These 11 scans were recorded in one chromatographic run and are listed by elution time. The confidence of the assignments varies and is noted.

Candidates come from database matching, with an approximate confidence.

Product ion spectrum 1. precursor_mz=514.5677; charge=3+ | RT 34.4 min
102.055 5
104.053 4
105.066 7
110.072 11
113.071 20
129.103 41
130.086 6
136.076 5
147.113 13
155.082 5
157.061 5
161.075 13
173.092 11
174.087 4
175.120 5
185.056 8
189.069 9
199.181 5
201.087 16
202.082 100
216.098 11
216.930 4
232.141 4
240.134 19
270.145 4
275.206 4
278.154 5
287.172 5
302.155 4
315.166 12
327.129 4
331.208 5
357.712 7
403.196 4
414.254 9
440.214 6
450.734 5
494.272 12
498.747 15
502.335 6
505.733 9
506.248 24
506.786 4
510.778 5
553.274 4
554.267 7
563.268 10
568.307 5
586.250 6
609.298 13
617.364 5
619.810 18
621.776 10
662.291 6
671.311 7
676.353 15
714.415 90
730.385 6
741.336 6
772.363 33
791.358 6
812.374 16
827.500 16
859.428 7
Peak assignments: 102.055: immonium E | 104.053: immonium M | 110.072: immonium H | 129.103: y1-H2O | 130.086: y1-NH3 | 147.113: y1 | 173.092: a2 | 201.087: b2 | 278.154: y2 | 621.776: y12^2+ | 671.311: y13^2+ | 791.358: y7
Potential peptides:
  AEVAAGDHPTDAEMK (probable, 90%)
Theoretical neutral mass: 1540.6828 Da; Bond coverage: 5 of 14; Species: Mus musculus; Precursor neutral mass: 1540.681 Da; Order not fixed by the main ion series: A1-E2, A4-H8, P9-E13
Apparently also in the isolation window: EKYDYVGR/2 at m/z 515.25, with 175.120: y1 | 232.141: y2 | 331.208: y3 | 494.272: y4 | 609.298: y5 | 772.363: y6

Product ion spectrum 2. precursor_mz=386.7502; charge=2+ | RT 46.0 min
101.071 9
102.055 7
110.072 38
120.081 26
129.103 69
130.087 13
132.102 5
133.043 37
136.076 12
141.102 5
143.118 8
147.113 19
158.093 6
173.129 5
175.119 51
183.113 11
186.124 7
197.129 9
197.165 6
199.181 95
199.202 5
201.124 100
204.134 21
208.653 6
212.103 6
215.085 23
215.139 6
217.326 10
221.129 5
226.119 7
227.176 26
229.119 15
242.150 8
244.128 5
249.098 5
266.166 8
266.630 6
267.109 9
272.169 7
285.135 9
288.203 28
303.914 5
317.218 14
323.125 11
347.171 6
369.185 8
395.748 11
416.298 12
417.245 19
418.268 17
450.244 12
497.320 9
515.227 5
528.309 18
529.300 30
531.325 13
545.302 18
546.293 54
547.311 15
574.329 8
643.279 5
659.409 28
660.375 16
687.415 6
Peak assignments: 101.071: immonium Q | 129.103: y1-H2O | 130.087: y1-NH3 | 147.113: y1 | 186.124: y2-H2O | 199.181: a2 | 201.124: y4-NH3^2+ | 204.134: y2 | 227.176: b2 | 317.218: y3 | 418.268: y4 | 529.300: y5-NH3 | 659.409: y6
Potential peptides:
  LLQTIGK (confident, 99%)
Theoretical neutral mass: 771.4854 Da; Bond coverage: 6 of 6; Species: Mus musculus; Precursor neutral mass: 771.486 Da; Order not fixed by the main ion series: none

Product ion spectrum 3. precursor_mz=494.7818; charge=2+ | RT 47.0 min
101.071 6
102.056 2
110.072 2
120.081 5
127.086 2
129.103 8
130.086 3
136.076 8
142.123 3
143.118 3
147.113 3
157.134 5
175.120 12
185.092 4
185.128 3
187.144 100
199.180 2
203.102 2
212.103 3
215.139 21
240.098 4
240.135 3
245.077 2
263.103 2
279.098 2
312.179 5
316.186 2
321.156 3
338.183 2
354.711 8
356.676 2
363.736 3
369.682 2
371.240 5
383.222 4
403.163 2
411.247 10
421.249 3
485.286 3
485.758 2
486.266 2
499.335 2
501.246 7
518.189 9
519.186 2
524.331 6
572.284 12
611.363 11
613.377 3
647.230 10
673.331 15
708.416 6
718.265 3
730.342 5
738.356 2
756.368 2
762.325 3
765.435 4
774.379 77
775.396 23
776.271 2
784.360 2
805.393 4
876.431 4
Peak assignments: 120.081: immonium F | 175.120: y1 | 263.103: b2 | 363.736: y6^2+ | 371.240: y3 | 421.249: y7^2+ | 486.266: parent-NH3^2+ | 499.335: y4 | 613.377: y5
Potential peptides:
  FDLNKPVR (probable, 90%)
Theoretical neutral mass: 987.5502 Da; Bond coverage: 6 of 7; Species: Mus musculus; Precursor neutral mass: 987.549 Da; Order not fixed by the main ion series: P6-V7

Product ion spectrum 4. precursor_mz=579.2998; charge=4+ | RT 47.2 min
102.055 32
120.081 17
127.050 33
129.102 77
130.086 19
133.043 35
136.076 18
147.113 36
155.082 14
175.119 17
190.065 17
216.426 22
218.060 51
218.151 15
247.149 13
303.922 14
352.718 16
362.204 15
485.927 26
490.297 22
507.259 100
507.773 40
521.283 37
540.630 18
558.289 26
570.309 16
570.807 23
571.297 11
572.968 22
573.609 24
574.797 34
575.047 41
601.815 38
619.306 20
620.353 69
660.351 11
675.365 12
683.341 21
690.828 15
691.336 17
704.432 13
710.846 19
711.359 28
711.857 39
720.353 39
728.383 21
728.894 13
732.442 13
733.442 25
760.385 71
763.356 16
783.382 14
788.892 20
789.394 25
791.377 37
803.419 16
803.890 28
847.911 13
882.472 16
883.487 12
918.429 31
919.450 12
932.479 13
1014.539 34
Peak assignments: 102.055: immonium E | 129.102: y1-H2O | 130.086: y1-NH3 | 133.043: immonium C(cam) | 147.113: y1 | 352.718: y6^2+ | 362.204: y3 | 490.297: y4 | 521.283: b5 | 574.797: parent-H2O^4+ | 575.047: parent-NH3^4+ | 620.353: b6 | 690.828: b12^2+ | 691.336: b12^2+ M+1 | 704.432: y6 | 711.359: y12^2+ | 711.857: y12^2+ M+1 | 733.442: b7 | 791.377: y13^2+ | 847.911: y14^2+
Potential peptides:
  [Gln->pyro-Glu]-QGRPVVIC[Carbamidomethyl]DKEDTETIKNTK (probable, 90%)
Theoretical neutral mass: 2313.1635 Da; Bond coverage: 9 of 19; Species: Mus musculus; Precursor neutral mass: 2313.170 Da; Order not fixed by the main ion series: Q1-V5, D9-D12, T13-E14, T15-I16, N18-T19

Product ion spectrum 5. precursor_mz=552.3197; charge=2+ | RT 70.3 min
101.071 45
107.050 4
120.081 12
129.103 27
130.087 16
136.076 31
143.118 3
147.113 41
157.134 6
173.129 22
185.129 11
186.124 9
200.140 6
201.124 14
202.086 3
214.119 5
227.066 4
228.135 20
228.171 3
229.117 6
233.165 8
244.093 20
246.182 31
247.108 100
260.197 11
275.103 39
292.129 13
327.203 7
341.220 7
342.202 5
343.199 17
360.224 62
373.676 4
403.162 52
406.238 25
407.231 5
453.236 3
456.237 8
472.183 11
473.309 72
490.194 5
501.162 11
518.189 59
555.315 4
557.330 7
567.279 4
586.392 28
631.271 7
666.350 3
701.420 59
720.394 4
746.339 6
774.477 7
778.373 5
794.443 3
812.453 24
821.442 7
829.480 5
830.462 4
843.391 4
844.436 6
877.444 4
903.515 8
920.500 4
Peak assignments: 129.103: y1-H2O | 130.087: y1-NH3 | 147.113: y1 | 173.129: a2 | 201.124: b2 | 260.197: y2 | 774.477: y7 | 844.436: b8 | 903.515: y8
Potential peptides:
  SLESALKDLK (probable, 90%)
Theoretical neutral mass: 1102.6234 Da; Bond coverage: 4 of 9; Species: Mus musculus; Precursor neutral mass: 1102.625 Da; Order not fixed by the main ion series: S1-L2, S4-D8

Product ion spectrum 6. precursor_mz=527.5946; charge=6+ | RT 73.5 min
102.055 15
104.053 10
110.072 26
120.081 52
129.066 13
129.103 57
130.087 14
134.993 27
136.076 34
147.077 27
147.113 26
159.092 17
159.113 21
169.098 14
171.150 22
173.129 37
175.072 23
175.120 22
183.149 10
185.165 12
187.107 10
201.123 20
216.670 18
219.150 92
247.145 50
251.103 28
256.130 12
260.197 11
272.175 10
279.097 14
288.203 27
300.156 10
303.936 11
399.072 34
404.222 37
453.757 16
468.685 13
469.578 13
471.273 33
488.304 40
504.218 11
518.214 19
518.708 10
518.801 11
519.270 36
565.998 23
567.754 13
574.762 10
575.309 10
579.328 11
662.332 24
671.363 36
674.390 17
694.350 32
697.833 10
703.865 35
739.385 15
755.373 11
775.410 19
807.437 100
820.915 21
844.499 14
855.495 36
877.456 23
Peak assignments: 102.055: immonium E | 104.053: immonium M | 110.072: immonium H | 129.103: y1-H2O | 130.087: y1-NH3 | 136.076: immonium Y | 147.077: a2 | 147.113: y1 | 175.072: b2 | 256.130: b3-H2O | 260.197: y2 | 469.578: y12^3+ | 703.865: y12^2+ | 739.385: y13^2+ | 820.915: y14^2+ | 877.456: y15^2+
Potential peptides:
  SSVVDDMVHSNHVLYAPGERPDHC[Carbamidomethyl]VVIK (probable, 90%)
Theoretical neutral mass: 3159.5230 Da; Bond coverage: 7 of 27; Species: Mus musculus; Precursor neutral mass: 3159.524 Da; Order not fixed by the main ion series: V3-V13, P17-V26

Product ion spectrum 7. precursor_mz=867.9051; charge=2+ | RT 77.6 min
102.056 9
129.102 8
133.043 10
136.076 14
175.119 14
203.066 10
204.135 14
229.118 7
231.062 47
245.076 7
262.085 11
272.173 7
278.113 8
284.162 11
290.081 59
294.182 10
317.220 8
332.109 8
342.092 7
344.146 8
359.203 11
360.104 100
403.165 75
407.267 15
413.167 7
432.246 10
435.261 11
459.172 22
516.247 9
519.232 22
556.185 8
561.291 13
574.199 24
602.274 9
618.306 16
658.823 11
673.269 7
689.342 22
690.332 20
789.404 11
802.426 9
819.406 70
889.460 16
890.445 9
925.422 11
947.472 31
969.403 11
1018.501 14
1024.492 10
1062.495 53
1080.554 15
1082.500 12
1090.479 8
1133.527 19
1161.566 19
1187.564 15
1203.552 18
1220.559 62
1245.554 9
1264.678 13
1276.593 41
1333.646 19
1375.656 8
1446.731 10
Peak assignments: 102.056: immonium E | 133.043: immonium C(cam) | 136.076: immonium Y | 175.119: y1 | 284.162: b3-H2O | 969.403: y7 | 1082.500: y8 | 1245.554: y9
Potential peptides:
  STLSTYLEDC[Carbamidomethyl]KFDR (probable, 90%)
Theoretical neutral mass: 1733.7931 Da; Bond coverage: 4 of 13; Species: Mus musculus; Precursor neutral mass: 1733.796 Da; Order not fixed by the main ion series: S1-T5, E8-D13

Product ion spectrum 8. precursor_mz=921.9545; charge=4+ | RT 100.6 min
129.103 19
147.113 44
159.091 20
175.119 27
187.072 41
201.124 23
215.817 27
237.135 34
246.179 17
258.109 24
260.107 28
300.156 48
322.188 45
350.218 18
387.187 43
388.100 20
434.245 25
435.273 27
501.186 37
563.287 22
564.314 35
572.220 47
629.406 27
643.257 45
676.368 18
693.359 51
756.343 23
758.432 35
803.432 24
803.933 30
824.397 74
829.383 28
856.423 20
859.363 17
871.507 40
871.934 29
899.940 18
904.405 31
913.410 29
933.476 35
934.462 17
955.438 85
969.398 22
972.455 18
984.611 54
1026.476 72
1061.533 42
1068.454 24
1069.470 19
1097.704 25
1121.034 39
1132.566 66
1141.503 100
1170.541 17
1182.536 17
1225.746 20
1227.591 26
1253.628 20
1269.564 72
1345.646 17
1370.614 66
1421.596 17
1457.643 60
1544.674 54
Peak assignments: 129.103: y1-H2O | 147.113: y1 | 237.135: b2 | 246.179: y2 | 350.218: b3 | 434.245: y4 | 563.287: y5 | 676.368: y6 | 856.423: b7 | 899.940: b16^2+ | 933.476: y8 | 1061.533: y9 | 1121.034: b20^2+ | 1132.566: y10 | 1227.591: b22^2+
Potential peptides:
  VHIEFTEGEDKITLEGPTEDVNVAQEQIEGMVK (probable, 90%)
Theoretical neutral mass: 3683.7876 Da; Bond coverage: 14 of 32; Species: Mus musculus; Precursor neutral mass: 3683.789 Da; Order not fixed by the main ion series: V1-H2, E4-E7, G8-G16, P17-D20, V21-N22, E26-Q27, G30-M31
Apparently also in the isolation window: GEISSTQDAMMEEIFR/2 at m/z 922.41, with 175.119: y1 | 187.072: b2 | 300.156: b3 | 322.188: y2 | 387.187: b4 | 435.273: y3 | 564.314: y4 | 693.359: y5 | 824.397: y6 | 955.438: y7 | 1026.476: y8 | 1141.503: y9 | 1269.564: y10 | 1370.614: y11 | 1457.643: y12 | 1544.674: y13

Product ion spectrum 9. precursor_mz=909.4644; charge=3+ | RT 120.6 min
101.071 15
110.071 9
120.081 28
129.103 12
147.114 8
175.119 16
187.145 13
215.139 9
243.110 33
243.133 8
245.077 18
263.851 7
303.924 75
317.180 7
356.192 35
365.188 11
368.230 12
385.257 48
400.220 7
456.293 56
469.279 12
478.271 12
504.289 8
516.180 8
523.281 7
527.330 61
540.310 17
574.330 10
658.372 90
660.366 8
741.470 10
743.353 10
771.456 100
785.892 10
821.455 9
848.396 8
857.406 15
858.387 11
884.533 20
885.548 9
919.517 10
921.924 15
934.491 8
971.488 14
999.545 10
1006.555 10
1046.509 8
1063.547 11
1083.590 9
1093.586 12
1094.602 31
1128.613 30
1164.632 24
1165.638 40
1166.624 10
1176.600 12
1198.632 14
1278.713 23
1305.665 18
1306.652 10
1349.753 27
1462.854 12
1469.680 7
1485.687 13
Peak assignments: 110.071: immonium H | 120.081: immonium F | 175.119: y1 | 187.145: internal-LT-CO | 215.139: internal-LT | 243.133: internal-EI | 245.077: internal-DE | 368.230: y3-NH3 | 385.257: y3 | 456.293: y4 | 504.289: b5 | 527.330: y5 | 658.372: y6 | 743.353: b14^2+ | 771.456: y7 | 848.396: b16-H2O^2+ | 857.406: b16^2+ | 884.533: y8 | 921.924: b17^2+ | 1083.590: b10 | 1128.613: y10 | 1485.687: b14
Potential peptides:
  FGSVLHLTDLDDDGLDEIIMAAPLR (confident, 99%)
Theoretical neutral mass: 2725.3633 Da; Bond coverage: 12 of 24; Species: Mus musculus; Precursor neutral mass: 2725.371 Da; Order not fixed by the main ion series: F1-L5, H6-L10, D11-G14, P23-L24

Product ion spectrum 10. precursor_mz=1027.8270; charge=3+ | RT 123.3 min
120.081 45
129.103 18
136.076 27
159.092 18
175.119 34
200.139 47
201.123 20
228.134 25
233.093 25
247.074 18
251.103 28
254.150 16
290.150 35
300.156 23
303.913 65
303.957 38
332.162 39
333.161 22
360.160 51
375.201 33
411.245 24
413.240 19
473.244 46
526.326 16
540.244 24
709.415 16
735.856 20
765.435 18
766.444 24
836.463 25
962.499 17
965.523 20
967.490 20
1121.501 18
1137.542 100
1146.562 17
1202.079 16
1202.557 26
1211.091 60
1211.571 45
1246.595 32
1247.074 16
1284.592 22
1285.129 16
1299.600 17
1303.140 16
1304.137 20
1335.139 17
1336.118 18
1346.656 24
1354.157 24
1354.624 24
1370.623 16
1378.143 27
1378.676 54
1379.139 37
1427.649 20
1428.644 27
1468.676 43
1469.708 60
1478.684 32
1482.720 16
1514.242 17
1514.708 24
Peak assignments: 120.081: immonium F | 175.119: y1 | 200.139: a2 | 228.134: b2 | 375.201: b3 | 1137.542: y20^2+ | 1202.079: y21-H2O^2+ | 1202.557: y21-NH3^2+ | 1211.091: y21^2+ | 1246.595: y22^2+ | 1354.157: y24^2+ | 1427.649: y25^2+
Potential peptides:
  NLFSQAFPEDSDNRDVIEDTLGC[Carbamidomethyl]LLGR (possible, 60%)
Precursor neutral mass: 3080.459 Da

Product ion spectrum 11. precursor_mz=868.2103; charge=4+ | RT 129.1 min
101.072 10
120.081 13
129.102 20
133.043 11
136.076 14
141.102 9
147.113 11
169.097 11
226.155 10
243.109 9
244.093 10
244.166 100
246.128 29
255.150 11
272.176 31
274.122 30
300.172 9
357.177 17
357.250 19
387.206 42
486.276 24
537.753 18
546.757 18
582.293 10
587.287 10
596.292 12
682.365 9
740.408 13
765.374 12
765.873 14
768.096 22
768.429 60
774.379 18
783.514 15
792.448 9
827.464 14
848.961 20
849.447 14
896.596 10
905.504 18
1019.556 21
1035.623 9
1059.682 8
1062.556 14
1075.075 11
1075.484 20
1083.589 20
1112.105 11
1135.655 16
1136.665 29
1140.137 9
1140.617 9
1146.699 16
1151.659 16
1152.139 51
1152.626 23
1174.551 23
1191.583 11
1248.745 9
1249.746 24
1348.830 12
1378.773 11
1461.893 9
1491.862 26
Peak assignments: 101.072: a1 | 129.102: y1-H2O | 133.043: immonium C(cam) | 136.076: immonium Y | 147.113: y1 | 226.155: y2-H2O | 243.109: b2 | 244.093: internal-QD | 244.166: y2 | 246.128: internal-C[Carbamidomethyl]L-CO | 274.122: internal-C[Carbamidomethyl]L | 357.177: internal-IQD | 357.250: y3 | 387.206: b7-H2O^2+ | 537.753: b10-H2O^2+ | 546.757: b10^2+ | 587.287: b11-H2O^2+ | 596.292: b11^2+ | 765.374: b14-H2O^2+ | 765.873: b14-NH3^2+ | 774.379: b14^2+ | 783.514: y7 | 848.961: y14^2+ | 896.596: y8 | 905.504: y15^2+ | 1019.556: y17^2+ | 1075.075: y18-NH3^2+ | 1075.484: b10-NH3 | 1083.589: y18^2+ | 1140.137: y19^2+ | 1146.699: y10 | 1174.551: b11-NH3 | 1191.583: b11
Potential peptides:
  QNIQGHLGEDVIQDLINYC[Carbamidomethyl]LSYIANIKLPK (probable, 90%)
Theoretical neutral mass: 3468.8075 Da; Bond coverage: 14 of 29; Species: Mus musculus; Precursor neutral mass: 3468.812 Da; Order not fixed by the main ion series: Q1-N2, I3-D10, N17-L20, S21-Y22, A24-K27

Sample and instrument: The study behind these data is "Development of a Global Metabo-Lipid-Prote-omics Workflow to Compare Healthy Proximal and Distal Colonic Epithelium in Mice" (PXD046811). The sample was prepared from Mus musculus. Experimental condition: genotype: wild type; health: healthy. For digestion, trypsin was used. Spectra were recorded on Q Exactive HF-X using HCD fragmentation.